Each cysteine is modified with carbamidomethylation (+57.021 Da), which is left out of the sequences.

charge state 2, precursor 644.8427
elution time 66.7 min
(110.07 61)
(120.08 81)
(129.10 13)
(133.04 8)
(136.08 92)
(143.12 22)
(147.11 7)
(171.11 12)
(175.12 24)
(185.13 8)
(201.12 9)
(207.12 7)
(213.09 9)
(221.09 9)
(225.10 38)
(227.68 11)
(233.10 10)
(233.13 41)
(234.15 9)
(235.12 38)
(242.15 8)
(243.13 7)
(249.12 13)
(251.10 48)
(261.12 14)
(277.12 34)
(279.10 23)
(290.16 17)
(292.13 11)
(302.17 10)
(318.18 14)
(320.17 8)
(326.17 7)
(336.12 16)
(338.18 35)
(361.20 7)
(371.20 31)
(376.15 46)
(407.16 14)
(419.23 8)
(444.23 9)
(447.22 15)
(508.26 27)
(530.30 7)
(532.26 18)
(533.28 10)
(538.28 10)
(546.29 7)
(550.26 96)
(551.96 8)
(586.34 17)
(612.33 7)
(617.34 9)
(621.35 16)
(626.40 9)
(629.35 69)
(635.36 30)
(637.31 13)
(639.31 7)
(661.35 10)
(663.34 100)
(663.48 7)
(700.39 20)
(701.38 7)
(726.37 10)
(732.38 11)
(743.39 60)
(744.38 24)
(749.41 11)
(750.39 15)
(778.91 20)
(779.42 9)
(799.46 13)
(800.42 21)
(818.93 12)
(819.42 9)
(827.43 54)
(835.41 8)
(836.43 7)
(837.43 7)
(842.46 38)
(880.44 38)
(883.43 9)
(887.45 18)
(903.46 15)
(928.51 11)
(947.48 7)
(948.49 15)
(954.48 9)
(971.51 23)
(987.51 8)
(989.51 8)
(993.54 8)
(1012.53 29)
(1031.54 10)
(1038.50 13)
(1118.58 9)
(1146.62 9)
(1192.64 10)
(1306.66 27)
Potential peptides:
1. GLFEVNPWK[+43.0058]R [90%]
Theoretical neutral mass: 1287.6724 Da
Backbone bonds with an ion: 6 of 9
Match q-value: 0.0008
Protein: Adipocyte plasma membrane-associated protein (APMAP, Q9HDC9)
Observed mass: 1287.671 Da
Peak annotations: 120.08 -> immonium F, 143.12 -> a(2), 171.11 -> b(2), 175.12 -> y(1), 318.18 -> b(3), 419.23 -> a(4), 447.22 -> b(4), 546.29 -> b(5), 612.33 -> y(4)-NH3, 629.35 -> y(4), 726.37 -> y(5)-NH3, 743.39 -> y(5), 842.46 -> y(6), 954.48 -> y(7)-NH3, 971.51 -> y(7), 1118.58 -> y(8)

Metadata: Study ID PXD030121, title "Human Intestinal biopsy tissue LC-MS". The sample material stems from Homo sapiens. Recorded for this sample: material: colon biopsy tissue; clinical group: severe ulcerative colitis; treatment: none (no infliximab history). Proteins were subjected to digestion with trypsin. The measurements used Orbitrap Exploris 480 as the mass spectrometer and HCD for fragmentation.